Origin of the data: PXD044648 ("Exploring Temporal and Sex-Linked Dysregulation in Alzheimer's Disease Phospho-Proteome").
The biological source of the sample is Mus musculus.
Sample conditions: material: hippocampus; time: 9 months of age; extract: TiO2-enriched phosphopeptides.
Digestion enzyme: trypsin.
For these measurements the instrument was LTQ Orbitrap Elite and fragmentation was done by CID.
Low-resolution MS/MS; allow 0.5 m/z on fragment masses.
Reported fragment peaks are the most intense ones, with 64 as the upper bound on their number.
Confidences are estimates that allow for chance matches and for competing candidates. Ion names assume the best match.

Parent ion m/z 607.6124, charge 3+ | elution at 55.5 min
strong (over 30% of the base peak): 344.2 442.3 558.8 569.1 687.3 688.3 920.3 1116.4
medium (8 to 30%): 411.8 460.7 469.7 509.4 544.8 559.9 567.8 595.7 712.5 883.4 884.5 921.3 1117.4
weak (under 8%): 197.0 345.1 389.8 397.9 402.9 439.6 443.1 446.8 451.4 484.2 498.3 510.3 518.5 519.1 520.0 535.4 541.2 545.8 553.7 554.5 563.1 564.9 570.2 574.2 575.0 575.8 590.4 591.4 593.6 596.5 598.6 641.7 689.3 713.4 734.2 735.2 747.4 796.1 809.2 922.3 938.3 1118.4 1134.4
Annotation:
m/z 590.4: y5
m/z 687.3: y6 +P
m/z 344.2: y6(2+)
m/z 883.4: y8 +PV
m/z 442.3: y8(2+)
m/z 535.4: y10(2+) +GE
m/z 712.5: y13(2+) +PTR
m/z 796.1: y14(2+) +S[Phospho]
m/z 938.3: b8
m/z 1134.4: b10 +PV
m/z 567.8: b10(2+)
m/z 920.3: b8-H2O
m/z 460.7: b8-H2O(2+)
m/z 509.4: b9-H2O(2+)
m/z 1116.4: b10-H2O
m/z 469.7: b8(2+) or b9-H3PO4(2+)
m/z 558.8: b10-H2O(2+) or y15-H2O(3+)
m/z 591.4: y5 iso1
m/z 688.3: y6 iso1
m/z 884.5: y8 iso1
m/z 921.3: b8-H2O iso1
m/z 1117.4: b10-H2O iso1
Candidate: ETS[Phospho]PTRGEPVPAWEGK (confidence 90%) / ET[Phospho]SPTRGEPVPAWEGK (confidence 5%)
These differ only in where the modification sits.
Error: +0.6 ppm
Cleavages seen: 6 of 15
Source protein: Microtubule-associated protein 1A (Map1a, Q9QYR6)
Protein's organism: Mus musculus
Observed mass: 1819.815 Da